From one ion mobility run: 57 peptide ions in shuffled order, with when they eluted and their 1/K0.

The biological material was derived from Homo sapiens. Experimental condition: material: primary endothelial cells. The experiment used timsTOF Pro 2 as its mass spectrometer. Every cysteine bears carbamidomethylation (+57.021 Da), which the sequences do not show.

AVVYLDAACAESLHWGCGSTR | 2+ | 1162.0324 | 42.4 min | 1.340
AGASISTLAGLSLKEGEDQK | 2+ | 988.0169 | 36.5 min | 1.304
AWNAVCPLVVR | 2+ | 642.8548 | 39.8 min | 0.958
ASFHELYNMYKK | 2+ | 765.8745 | 22.9 min | 1.066
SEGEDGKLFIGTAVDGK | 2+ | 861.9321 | 27.3 min | 1.099
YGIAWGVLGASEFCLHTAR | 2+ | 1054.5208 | 55.0 min | 1.359
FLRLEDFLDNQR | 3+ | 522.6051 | 50.0 min | 0.803
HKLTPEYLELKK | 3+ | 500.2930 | 17.1 min | 0.814
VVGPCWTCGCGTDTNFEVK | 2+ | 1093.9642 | 36.2 min | 1.231
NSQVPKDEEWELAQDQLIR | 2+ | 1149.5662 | 37.8 min | 1.248
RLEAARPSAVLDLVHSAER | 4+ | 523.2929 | 34.3 min | 0.873
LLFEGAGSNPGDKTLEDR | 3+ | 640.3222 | 28.4 min | 0.877
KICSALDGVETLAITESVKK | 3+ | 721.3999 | 40.7 min | 1.003
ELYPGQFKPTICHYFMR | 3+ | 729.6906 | 42.4 min | 0.937
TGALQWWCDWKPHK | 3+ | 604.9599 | 41.2 min | 0.845
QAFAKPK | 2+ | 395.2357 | 6.6 min | 0.769
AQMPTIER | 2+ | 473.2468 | 16.1 min | 0.808
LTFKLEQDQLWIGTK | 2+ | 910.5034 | 48.8 min | 1.168
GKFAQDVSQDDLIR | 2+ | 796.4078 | 23.3 min | 1.072
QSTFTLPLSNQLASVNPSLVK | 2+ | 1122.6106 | 56.6 min | 1.270
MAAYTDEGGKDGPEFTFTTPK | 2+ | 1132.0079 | 33.0 min | 1.270
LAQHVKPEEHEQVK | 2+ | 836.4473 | 6.6 min | 1.121
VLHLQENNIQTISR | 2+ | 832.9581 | 23.6 min | 1.091
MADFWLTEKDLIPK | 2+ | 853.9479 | 52.1 min | 1.160
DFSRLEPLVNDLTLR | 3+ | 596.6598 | 55.0 min | 0.810
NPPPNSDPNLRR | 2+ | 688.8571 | 7.9 min | 0.966
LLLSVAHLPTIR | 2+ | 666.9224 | 47.2 min | 1.044
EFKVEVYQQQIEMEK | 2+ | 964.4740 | 33.1 min | 1.176
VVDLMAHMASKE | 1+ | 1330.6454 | 25.3 min | 1.552
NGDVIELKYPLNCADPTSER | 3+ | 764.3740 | 37.4 min | 0.931
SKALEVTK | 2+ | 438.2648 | 7.4 min | 0.782
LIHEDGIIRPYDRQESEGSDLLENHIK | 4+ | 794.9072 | 31.0 min | 1.013
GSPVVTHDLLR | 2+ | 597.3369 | 21.1 min | 0.950
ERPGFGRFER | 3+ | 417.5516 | 12.5 min | 0.763
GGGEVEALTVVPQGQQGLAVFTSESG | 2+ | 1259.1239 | 55.4 min | 1.378
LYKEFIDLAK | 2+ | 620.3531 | 33.3 min | 0.974
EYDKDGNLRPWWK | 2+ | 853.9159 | 26.4 min | 1.112
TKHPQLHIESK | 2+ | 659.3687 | 7.5 min | 0.954
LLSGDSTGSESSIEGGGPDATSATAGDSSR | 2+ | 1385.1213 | 20.5 min | 1.320
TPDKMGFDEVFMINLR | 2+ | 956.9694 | 55.7 min | 1.163
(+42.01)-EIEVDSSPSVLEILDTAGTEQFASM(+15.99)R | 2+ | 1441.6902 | 57.3 min | 1.502
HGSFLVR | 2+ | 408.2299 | 13.1 min | 0.782
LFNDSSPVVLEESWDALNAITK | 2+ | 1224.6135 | 62.0 min | 1.348
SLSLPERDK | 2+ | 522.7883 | 13.2 min | 0.868
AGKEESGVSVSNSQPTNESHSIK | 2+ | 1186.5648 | 9.7 min | 1.225
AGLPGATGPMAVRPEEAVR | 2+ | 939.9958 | 29.0 min | 1.178
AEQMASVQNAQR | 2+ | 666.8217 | 9.3 min | 0.954
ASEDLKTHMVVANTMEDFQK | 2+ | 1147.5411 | 30.2 min | 1.283
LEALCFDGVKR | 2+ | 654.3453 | 27.2 min | 0.964
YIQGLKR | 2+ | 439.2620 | 9.3 min | 0.793
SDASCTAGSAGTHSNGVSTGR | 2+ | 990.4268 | 6.9 min | 1.137
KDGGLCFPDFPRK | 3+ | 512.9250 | 29.8 min | 0.792
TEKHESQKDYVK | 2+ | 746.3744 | 5.1 min | 1.024
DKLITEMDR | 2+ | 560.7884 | 16.2 min | 0.883
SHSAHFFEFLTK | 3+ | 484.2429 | 34.3 min | 0.830
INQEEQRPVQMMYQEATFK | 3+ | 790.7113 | 33.3 min | 0.922
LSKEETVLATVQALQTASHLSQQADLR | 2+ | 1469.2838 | 54.0 min | 1.542